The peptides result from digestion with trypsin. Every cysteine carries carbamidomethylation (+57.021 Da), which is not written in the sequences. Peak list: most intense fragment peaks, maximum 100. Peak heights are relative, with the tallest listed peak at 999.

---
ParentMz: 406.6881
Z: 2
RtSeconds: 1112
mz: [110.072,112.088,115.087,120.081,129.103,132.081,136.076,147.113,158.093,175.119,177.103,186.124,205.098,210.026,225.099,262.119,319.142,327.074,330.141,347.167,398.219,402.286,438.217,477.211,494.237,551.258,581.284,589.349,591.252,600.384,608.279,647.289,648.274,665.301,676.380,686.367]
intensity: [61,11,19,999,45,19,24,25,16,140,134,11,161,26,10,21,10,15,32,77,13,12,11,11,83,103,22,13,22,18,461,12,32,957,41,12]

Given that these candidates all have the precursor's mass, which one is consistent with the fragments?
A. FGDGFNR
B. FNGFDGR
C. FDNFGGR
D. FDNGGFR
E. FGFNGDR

FNGFDGR (B).

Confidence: almost certain
Interpreted peaks:
y1	175.119
y3	347.167
y4	494.237
y5	551.258
y6	665.301
b2	262.119
b3	319.142
y1-NH3	158.093
y3-NH3	330.141
y4-NH3	477.211
y6-H2O	647.289
y6-NH3	648.274
int GF-CO	177.103
int GF	205.098
immonium R-NH3	112.088
immonium F	120.081